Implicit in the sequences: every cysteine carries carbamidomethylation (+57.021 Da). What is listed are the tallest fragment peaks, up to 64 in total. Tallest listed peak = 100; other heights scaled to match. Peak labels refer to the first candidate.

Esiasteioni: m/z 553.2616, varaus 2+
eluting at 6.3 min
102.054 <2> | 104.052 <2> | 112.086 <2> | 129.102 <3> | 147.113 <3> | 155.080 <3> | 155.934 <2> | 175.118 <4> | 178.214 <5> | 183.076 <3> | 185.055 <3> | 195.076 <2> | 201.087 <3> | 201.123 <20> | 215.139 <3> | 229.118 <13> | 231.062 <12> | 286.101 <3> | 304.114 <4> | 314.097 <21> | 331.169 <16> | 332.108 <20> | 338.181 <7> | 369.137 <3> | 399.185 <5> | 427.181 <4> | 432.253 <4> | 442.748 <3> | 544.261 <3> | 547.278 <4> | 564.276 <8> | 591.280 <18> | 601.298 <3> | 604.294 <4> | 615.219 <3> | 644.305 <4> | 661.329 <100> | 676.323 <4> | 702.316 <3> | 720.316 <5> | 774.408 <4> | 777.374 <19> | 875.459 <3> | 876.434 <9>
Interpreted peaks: 102.054 is immonium E, 112.086 is immonium R-NH3, 175.118 is y1, 215.139 is internal TI, 231.062 is b2, 304.114 is a3, 314.097 is b3-H2O, 331.169 is y5 2+, 332.108 is b3, 338.181 is y2, 427.181 is b4-H2O, 544.261 is precursor-H2O 2+, 564.276 is y4, 644.305 is y5-NH3, 661.329 is y5, 774.408 is y6, 875.459 is y7
Sequences that fit:
- DDTIPPEYR, 0.99
Modified residues: none | Formula: C48H72N12O18 | Error: -0.1 ppm | Explained intensity: 59% | Cleavages seen: 6 of 8 | Observed mass: 1104.509 Da

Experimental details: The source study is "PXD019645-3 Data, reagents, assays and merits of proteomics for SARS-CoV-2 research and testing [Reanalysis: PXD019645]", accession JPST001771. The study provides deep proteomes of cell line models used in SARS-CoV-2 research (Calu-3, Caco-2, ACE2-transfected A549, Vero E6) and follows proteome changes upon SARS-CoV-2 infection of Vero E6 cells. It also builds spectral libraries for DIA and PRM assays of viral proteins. Proteins were proteolysed with trypsin. Recorded on Orbitrap Fusion Lumos.